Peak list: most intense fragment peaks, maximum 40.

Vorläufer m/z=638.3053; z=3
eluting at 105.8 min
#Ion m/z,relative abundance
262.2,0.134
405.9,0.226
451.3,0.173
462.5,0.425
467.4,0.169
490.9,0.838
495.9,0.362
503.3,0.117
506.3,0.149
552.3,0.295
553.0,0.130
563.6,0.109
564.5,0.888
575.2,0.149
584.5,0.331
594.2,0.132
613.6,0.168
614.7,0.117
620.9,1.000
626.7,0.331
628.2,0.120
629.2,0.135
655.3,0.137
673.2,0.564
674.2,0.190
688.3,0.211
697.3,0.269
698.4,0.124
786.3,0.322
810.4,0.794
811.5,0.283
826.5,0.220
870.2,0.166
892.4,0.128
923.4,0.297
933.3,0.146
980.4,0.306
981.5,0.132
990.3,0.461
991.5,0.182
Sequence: [TMTpro]-NDYLLGFLS[Phospho]DESR - favoured, 80%; or [TMTpro]-NDYLLGFLSDES[Phospho]R - outside chance, 15%
The doubt is over which residue is modified.
Protein: Secreted phosphoprotein 24 (Spp2, Q8K1I3) | Protein positions: 154-166 | Organism: Mus musculus | Neutral mass: 1911.894 Da
Annotated peaks for the first candidate:
y2	262.2
b4 2+	405.9
y7 2+	467.4
b6 2+	490.9
y8 2+	495.9
y9-H3PO4 2+	503.3
y4 or a2	506.3
y9 2+	552.3
b7 2+	564.5
y5-H3PO4	575.2
b8 2+	620.9
b9-H3PO4 2+	655.3
y5	673.2
y5 isotope	674.2
b3	697.3
b3 isotope	698.4
y6	786.3
b4	810.4
b4 isotope	811.5
b11 2+	826.5
b12 2+	870.2
y8-H3PO4	892.4
b5	923.4
y7	933.3
b6	980.4
b6 isotope	981.5
y8	990.3
y8 isotope	991.5

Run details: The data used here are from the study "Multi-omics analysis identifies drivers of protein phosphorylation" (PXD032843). The sample originates from Mus musculus. Experimental condition: strain: Collaborative Cross strains (mixed in multiplex); material: kidney; treatment: fasted 6 hours; extract: Fe-NTA phosphopeptide enrichment; multiplexed samples: male and female mice of 58 Collaborative Cross strains plus pooled reference. The peptides come from proteins digested with trypsin. Fragmented by CID. Fragments were measured at unit resolution, so match them within 0.5 m/z.